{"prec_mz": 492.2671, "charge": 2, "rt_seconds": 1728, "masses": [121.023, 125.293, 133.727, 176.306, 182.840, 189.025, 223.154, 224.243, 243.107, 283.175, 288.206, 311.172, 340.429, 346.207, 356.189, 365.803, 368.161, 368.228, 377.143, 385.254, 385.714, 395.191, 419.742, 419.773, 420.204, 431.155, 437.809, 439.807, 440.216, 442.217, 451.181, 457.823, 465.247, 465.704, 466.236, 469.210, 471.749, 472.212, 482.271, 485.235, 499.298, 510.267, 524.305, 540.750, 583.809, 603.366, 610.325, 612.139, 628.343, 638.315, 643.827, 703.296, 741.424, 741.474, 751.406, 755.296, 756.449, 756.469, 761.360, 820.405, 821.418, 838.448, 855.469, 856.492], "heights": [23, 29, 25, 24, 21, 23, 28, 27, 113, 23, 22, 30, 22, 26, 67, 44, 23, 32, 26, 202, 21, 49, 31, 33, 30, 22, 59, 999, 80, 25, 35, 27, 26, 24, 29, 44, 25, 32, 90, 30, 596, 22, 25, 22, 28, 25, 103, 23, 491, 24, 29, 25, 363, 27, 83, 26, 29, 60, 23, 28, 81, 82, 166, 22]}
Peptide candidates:
1. [Carbamidomethyl]-ANLENPIR - highly likely, 90%
Modifications: carbamidomethylation on the N-terminus; Elemental formula: C41H70N14O14; Error: +0.1 ppm; Cleavages seen: 6 of 7; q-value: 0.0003; Stretches of unproven order: I7-R8
Marked peaks: y(2) 288.206 | y(3) 385.254 | y(4) 499.298 | y(5) 628.343 | y(6) 741.424 | y(7) 855.469 | b(2) 243.107 | b(3) 356.189 | b(4) 485.235 | y(3)-NH3 368.228 | y(4)-NH3 482.271 | y(5)-H2O 610.325 | y(7)-NH3 838.448

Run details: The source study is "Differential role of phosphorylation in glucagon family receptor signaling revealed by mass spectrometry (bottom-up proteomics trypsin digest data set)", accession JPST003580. Species sampled: Homo sapiens. The sample: strain: FreeStyle 293-F; material: cells; treatment: GIP (1-42); dose: 1 µM; time: 10 min. The digest was prepared with trypsin.